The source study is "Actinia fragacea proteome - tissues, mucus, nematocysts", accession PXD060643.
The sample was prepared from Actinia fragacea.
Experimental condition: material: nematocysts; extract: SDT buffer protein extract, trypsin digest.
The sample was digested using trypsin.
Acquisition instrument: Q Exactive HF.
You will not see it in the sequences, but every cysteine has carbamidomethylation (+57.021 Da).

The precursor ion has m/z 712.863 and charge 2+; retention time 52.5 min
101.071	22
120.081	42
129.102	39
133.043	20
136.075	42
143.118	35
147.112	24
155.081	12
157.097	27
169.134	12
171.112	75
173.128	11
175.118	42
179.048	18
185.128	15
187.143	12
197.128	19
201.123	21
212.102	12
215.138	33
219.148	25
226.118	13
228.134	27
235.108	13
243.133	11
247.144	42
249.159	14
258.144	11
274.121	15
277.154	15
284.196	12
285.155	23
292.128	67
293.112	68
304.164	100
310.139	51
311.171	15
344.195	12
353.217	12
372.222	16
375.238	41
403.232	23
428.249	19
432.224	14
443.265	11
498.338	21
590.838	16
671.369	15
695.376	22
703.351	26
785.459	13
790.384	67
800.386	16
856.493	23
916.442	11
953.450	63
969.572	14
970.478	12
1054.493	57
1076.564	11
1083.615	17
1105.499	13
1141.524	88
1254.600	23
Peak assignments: 175.118 is y1; 304.164 is y2; 403.232 is y3; 703.351 is y5; 790.384 is y6; 953.450 is y7; 1054.493 is y8; 1141.524 is y9; 1254.600 is y10; 171.112 is b2; 284.196 is b3; 353.217 is b4-H2O; 143.118 is a2; 136.075 is imm. Y
Assignment: VALSTYSWNVER (99%)
Formula: C64H97N17O20
Monoisotopic mass: 1423.7096 Da
Intensity explained: 38%
Backbone bonds with an ion: 9 of 11
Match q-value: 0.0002
Protein match: E2 ubiquitin-conjugating enzyme (LOC116307418, A0A6P8J6M2)
Observed mass: 1423.711 Da